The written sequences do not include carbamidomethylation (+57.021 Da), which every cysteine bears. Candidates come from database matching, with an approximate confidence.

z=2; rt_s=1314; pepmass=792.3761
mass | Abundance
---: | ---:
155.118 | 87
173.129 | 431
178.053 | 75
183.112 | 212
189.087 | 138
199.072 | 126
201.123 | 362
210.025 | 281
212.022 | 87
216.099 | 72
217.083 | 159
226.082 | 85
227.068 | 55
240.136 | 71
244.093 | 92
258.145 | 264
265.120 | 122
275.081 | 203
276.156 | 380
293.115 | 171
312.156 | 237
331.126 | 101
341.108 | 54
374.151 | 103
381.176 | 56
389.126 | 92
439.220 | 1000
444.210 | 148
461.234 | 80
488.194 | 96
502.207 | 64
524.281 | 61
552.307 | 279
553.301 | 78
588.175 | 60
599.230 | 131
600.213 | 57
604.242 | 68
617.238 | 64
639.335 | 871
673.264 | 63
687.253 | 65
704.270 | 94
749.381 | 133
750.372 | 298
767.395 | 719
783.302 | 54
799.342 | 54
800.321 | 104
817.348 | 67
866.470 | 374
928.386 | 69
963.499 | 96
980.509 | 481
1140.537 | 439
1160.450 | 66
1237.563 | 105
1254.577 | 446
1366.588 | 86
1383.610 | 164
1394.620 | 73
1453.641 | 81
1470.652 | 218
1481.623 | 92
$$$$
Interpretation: LSENCNVQSIYEK
Conf.: 99%
Elemental formula: C66H106N18O25S
Monoisotopic mass: 1582.7297 Da
Neutral mass: 1582.738 Da
Identified fragments: 439.220 [y3]; 639.335 [y5]; 767.395 [y6]; 980.509 [y8]; 1254.577 [y10]; 1140.537 [y9]; 173.129 [a2]; 276.156 [y2]; 866.470 [y7]; 201.123 [b2]; 750.372 [y6-NH3]; 552.307 [y4]; 258.145 [y2-H2O]; 312.156 [b3-H2O]; 1470.652 [y12]; 183.112 [b2-H2O]; 275.081 [NC internal]; 293.115 [YE internal]; 1383.610 [y11]; 217.083 [SE internal]; 444.210 [b4]; 189.087 [SE-CO internal]; 749.381 [y6-H2O]; 199.072 [SE-H2O internal]; 265.120 [YE-CO internal]; 1237.563 [y10-NH3]; 800.321 [b7-NH3]; 374.151 [CNV internal]; 331.126 [SEN internal]; 488.194 [NCNV internal]; 244.093 [EN internal]; 389.126 [NCN internal]; 1366.588 [y11-NH3]; 226.082 [EN-H2O internal]; 1453.641 [y12-NH3]; 216.099 [QS internal]; 928.386 [b8-NH3]; 604.242 [b5]; 817.348 [b7]; 502.207 [CNVQ internal]; 799.342 [b7-H2O]

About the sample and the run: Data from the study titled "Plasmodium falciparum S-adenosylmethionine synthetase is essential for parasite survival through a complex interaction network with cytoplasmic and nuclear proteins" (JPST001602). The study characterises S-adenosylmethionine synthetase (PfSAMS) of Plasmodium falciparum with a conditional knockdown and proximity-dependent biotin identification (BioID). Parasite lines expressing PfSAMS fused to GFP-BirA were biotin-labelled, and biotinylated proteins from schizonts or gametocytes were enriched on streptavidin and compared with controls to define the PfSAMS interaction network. Conditions of this sample: organism: Plasmodium falciparum; strain: NF54; extract: streptavidin pull-down of biotinylated proteins; method: nanoLC-MS/MS Orbitrap Exploris 480 DDA positive mode. The digest was prepared with trypsin. The peptide ions were fragmented by HCD.